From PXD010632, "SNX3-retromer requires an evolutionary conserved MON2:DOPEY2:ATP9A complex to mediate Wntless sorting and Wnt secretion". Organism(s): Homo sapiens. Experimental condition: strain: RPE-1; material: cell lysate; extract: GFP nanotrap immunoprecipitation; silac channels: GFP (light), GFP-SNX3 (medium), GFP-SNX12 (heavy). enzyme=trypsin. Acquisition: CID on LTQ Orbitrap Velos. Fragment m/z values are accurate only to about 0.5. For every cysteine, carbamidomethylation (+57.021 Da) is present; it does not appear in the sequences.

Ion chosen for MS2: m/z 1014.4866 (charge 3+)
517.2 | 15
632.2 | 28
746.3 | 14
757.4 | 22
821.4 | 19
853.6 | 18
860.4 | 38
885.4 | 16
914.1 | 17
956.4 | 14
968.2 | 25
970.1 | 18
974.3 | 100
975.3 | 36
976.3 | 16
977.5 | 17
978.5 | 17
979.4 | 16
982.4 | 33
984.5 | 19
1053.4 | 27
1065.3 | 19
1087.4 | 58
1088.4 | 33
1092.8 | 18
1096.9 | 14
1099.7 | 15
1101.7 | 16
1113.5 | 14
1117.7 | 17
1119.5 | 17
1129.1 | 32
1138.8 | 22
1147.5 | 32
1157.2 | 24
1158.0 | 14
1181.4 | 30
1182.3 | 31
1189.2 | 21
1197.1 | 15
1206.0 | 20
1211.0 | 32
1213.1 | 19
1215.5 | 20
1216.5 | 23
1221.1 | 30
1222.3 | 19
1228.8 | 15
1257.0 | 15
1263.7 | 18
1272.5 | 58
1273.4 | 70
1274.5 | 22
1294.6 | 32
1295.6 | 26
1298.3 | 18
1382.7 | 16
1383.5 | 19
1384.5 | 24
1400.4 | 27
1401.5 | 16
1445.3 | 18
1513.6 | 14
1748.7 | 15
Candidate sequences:
- K[Label:13C(6)15N(2)]ESEEELEAQISFLQGQLNDLDAMCK[Label:13C(6)15N(2)] (0.99)
Formula: C115[13C]12H205N29[15N]4O48S2 | Monoisotopic mass: 3040.4340 Da | Error: +1.3 ppm | Share of listed intensity explained: 45% | Organism: Homo sapiens
Fragment matches:
* 517.2 = y4
* 632.2 = y5
* 860.4 = y7
* 974.3 = y8
* 1087.4 = y9
* 1215.5 = y10
* 1272.5 = y11
* 1513.6 = y13
* 757.4 = y13 2+
* 1216.5 = y21 2+
* 982.4 = b8
* 1053.4 = b9
* 1181.4 = b10
* 1294.6 = b11
* 821.4 = b14 2+
* 885.4 = b15 2+
* 914.1 = b16 2+
* 978.5 = b17 2+
* 1206.0 = b21 2+
* 956.4 = y8-H2O
* 975.3 = y8 M+1
* 1088.4 = y9 M+1
* 1295.6 = b11 M+1